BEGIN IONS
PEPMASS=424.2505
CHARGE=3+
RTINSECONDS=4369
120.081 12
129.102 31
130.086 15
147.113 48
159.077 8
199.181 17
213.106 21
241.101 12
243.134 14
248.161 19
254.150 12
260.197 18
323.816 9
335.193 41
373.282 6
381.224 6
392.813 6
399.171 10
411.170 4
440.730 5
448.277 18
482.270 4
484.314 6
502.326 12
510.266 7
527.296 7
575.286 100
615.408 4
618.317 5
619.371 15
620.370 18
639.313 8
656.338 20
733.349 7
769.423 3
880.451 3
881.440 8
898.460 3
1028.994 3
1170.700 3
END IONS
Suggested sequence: QRLEEIEIIK
Posterior probability: 99%
Lower-ranked matches: none
Mods: none | Chemical formula: C56H99N15O18 | Precursor error: +0.3 ppm | Bonds covered: 6 of 9 | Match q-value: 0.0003 | Species: Homo sapiens | Precursor neutral mass: 1269.730 Da | Stretches of unproven order: Q1-E4
Annotation: y1 = 147.11 | y2 = 260.20 | y3 = 373.28 | y4 = 502.33 | y5 = 615.41 | b4 = 527.30 | b5 = 656.34 | b6 = 769.42 | b7 = 898.46 | y1-H2O = 129.10 | y1-NH3 = 130.09 | y4-H2O = 484.31 | b3-NH3 = 381.22 | b4-NH3 = 510.27 | b5-NH3 = 639.31 | b7-H2O = 880.45 | b7-NH3 = 881.44 | b7-H2O²⁺ = 440.73

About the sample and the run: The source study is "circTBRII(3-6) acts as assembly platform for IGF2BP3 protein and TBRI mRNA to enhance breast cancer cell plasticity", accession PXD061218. Derived from Homo sapiens. Conditions of this sample: strain: MDA-MB-231; material: cell lysate; extract: RNA pull-down with biotinylated antisense probe, on-bead tryptic digest. Protease for the digest: trypsin. Fragmentation was carried out by HCD, with Orbitrap Exploris 480 as the instrument.